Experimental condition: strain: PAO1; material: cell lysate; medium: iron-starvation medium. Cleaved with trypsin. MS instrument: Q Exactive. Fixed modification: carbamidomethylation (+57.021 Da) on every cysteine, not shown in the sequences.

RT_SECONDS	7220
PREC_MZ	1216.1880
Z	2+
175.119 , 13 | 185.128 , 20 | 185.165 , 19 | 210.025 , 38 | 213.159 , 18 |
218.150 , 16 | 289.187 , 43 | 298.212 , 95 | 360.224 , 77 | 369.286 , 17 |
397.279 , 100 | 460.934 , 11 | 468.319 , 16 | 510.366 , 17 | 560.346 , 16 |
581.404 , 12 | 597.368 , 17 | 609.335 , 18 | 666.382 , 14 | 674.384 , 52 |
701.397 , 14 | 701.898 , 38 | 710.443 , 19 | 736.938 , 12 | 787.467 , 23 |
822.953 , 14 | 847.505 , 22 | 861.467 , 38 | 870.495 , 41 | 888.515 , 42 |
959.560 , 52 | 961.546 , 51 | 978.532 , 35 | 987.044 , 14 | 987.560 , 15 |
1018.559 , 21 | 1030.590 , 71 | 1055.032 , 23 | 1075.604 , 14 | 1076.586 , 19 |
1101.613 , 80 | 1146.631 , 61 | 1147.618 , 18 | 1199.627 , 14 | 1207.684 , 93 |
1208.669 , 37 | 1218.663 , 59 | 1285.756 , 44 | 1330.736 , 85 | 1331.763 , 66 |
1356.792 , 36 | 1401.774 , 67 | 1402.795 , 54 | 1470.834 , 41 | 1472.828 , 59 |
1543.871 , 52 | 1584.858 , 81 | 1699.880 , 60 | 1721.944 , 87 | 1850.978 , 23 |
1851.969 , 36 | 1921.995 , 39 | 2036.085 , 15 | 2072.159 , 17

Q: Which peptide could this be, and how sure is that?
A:
  AILVIAEHNNAALAAATLNTVAAAK [0.99]

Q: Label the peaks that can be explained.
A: 185.128 = b2, 185.165 = int(LV-CO), 213.159 = int(LV), 218.150 = y2, 289.187 = y3, 298.212 = b3, 360.224 = y4, 369.286 = a4, 397.279 = b4, 510.366 = b5, 560.346 = y6, 581.404 = b6, 609.335 = b12(2+), 674.384 = y7, 701.397 = b14(2+), 710.443 = b7, 787.467 = y8, 822.953 = b17(2+), 847.505 = b8, 861.467 = y18(2+), 870.495 = y9-H2O, 888.515 = y9, 959.560 = y10, 961.546 = b9, 978.532 = b20-NH3(2+), 987.044 = b20(2+), 1030.590 = y11, 1075.604 = b10, 1101.613 = y12, 1146.631 = b11, 1207.684 = parent-NH3(2+), 1285.756 = y14, 1330.736 = b13, 1356.792 = y15, 1401.774 = b14, 1470.834 = y16, 1472.828 = b15, 1543.871 = b16, 1584.858 = y17, 1721.944 = y18, 1850.978 = y19, 1851.969 = y19+i, 1921.995 = y20, 2072.159 = b21